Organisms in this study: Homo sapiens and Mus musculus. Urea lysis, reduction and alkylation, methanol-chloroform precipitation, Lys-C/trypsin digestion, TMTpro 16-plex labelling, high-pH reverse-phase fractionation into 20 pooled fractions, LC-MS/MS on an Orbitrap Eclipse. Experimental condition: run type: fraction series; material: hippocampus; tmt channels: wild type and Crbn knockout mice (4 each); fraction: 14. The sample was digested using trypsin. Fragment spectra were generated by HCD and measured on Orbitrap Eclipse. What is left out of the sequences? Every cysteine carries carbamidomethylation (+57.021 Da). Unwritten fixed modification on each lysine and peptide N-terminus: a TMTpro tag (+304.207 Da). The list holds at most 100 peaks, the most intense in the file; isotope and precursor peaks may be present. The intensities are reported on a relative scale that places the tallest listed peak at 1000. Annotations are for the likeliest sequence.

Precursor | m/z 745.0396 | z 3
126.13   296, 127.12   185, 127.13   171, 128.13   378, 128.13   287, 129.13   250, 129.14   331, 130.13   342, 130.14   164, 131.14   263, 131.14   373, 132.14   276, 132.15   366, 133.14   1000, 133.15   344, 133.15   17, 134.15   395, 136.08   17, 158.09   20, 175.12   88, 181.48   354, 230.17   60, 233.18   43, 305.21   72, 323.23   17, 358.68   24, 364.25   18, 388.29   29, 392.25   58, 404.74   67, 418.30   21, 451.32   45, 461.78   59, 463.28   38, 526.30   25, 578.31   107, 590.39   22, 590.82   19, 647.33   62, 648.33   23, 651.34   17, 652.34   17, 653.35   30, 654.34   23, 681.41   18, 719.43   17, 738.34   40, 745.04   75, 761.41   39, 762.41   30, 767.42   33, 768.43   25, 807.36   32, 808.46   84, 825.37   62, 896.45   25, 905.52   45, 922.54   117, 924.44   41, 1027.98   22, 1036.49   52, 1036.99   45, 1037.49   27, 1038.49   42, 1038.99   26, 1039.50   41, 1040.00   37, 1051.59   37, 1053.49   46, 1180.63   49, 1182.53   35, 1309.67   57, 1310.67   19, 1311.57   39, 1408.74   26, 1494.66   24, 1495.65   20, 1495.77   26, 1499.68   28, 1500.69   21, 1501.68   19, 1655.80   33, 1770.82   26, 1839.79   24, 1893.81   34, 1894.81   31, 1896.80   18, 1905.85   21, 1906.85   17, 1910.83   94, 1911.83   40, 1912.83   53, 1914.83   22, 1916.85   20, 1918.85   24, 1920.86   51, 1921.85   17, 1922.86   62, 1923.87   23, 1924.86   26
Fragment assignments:
175.12: y(1) +R
922.54: y(4) +PW[Dioxidation]K
461.78: y(4)^2
1051.59: y(5) +E
526.30: y(5)^2
1180.63: y(6) +E
590.82: y(6)^2
1309.67: y(7) +E
1408.74: y(8) +V
1495.77: y(9) +S
1655.80: y(10) +C
1770.82: y(11) +D
392.25: b(1) +S
463.28: b(2) +A
578.31: b(3) +D
738.34: b(4) +C
825.37: b(5) +S
924.44: b(6) +V
1053.49: b(7) +E
1182.53: b(8) +E
1311.57: b(9) +E
158.09: y(1)-NH3
590.39: y(2)-NH3
808.46: y(3)-NH3
404.74: y(3)-NH3^2
905.52: y(4)-NH3
807.36: b(5)-H2O
364.25: a(1)
745.04: prec^3
305.21: cleaved tag
126.13: reporter
127.12: reporter
127.13: reporter
128.13: reporter
128.13: reporter
129.13: reporter
129.14: reporter
130.13: reporter
130.14: reporter
131.14: reporter
131.14: reporter
132.14: reporter
132.15: reporter
133.14: reporter
133.15: reporter
133.15: reporter
134.15: reporter
1310.67: y(7) M+1
Best match: SADCSVEEEPW[Dioxidation]KR (confidence 0.90)
Modified residues: dioxidation on W11 | Chemical formula: C82[13C]14H151N21[15N]4O33S | Precursor error: -0.4 ppm | Share of listed intensity explained: 78% | Bonds covered: 10 of 12 | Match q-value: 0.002 | Precursor neutral mass: 2232.097 Da